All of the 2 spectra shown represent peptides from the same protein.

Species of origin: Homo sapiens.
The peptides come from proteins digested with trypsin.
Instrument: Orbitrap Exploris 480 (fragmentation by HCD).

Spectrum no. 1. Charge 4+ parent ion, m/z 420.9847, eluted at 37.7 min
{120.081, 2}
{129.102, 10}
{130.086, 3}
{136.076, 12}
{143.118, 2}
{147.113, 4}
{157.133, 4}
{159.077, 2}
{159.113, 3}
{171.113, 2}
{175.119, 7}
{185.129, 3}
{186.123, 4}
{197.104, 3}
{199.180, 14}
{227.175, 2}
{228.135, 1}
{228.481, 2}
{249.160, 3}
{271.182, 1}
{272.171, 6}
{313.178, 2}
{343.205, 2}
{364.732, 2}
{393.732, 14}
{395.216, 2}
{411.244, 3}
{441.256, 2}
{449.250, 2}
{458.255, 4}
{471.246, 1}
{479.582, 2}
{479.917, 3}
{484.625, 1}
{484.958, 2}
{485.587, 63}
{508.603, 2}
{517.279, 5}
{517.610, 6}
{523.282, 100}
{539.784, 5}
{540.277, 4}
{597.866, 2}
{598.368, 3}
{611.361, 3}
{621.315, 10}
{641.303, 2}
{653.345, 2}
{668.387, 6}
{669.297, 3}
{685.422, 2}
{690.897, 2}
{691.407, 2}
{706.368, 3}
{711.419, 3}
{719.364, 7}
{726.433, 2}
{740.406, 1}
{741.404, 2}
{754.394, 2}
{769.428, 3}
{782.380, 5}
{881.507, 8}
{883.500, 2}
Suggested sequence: ILGRYYETGSIRPR (confident)
Peak annotations: [(175.119, "y1"), (272.171, "y2"), (271.182, "y4++"), (343.205, "y6++"), (393.732, "y7++"), (458.255, "y8++"), (539.784, "y9++"), (621.315, "y10++"), (485.587, "y12+++"), (523.282, "y13+++"), (227.175, "b2"), (411.244, "y3-NH3"), (611.361, "y5-NH3"), (668.387, "y6-NH3"), (769.428, "y7-NH3"), (449.250, "y8-H2O++"), (719.364, "y12-NH3++"), (199.180, "a2"), (143.118, "int(LG-CO)"), (159.077, "int(TG)"), (171.113, "int(LG)"), (136.076, "imm(Y)")]

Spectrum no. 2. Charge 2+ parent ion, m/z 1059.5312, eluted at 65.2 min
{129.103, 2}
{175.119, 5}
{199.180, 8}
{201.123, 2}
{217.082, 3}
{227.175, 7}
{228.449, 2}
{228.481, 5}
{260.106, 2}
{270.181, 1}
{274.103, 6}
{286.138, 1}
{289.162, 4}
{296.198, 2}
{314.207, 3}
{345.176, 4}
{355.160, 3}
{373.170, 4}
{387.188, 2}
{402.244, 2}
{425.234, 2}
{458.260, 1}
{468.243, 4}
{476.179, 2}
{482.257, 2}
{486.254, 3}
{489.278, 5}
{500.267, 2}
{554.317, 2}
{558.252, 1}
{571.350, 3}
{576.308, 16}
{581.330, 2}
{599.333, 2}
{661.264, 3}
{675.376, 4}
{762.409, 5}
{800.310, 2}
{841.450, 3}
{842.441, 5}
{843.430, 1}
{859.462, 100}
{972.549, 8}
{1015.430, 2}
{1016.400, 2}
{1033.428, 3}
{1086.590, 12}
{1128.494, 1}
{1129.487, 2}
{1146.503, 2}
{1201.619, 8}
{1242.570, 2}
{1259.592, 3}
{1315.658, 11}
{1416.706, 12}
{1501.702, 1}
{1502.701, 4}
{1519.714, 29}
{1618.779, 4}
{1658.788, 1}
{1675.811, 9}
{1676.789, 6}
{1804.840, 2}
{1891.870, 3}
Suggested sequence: LLSEGVCTNDNIPSVSSINR (confident)
Peak annotations: [(175.119, "y1"), (289.162, "y2"), (402.244, "y3"), (489.278, "y4"), (576.308, "y5"), (675.376, "y6"), (762.409, "y7"), (859.462, "y8"), (972.549, "y9"), (1086.590, "y10"), (1201.619, "y11"), (1315.658, "y12"), (1416.706, "y13"), (1519.714, "y14"), (1618.779, "y15"), (1675.811, "y16"), (1804.840, "y17"), (1891.870, "y18"), (227.175, "b2"), (314.207, "b3"), (500.267, "b5"), (599.333, "b6"), (1146.503, "b11"), (1259.592, "b12"), (841.450, "y8-H2O"), (842.441, "y8-NH3"), (1501.702, "y14-H2O"), (1502.701, "y14-NH3"), (1658.788, "y16-NH3"), (296.198, "b3-H2O"), (425.234, "b4-H2O"), (482.257, "b5-H2O"), (581.330, "b6-H2O"), (1015.430, "b10-NH3"), (1128.494, "b11-H2O"), (1129.487, "b11-NH3"), (1242.570, "b12-NH3"), (199.180, "a2"), (201.123, "int(LS)"), (217.082, "int(SE)"), (260.106, "int(GVC)"), (274.103, "int(SEG)"), (286.138, "int(EGV)"), (373.170, "int(SEGV)"), (387.188, "int(LSEG)")]

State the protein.
Paired box protein Pax-6 (PAX6, P26367).

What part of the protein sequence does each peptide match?
ILGRYYETGSIRPR (56-69), LLSEGVCTNDNIPSVSSINR (106-125).

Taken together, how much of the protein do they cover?
A total of 34 of 422 residues (8%).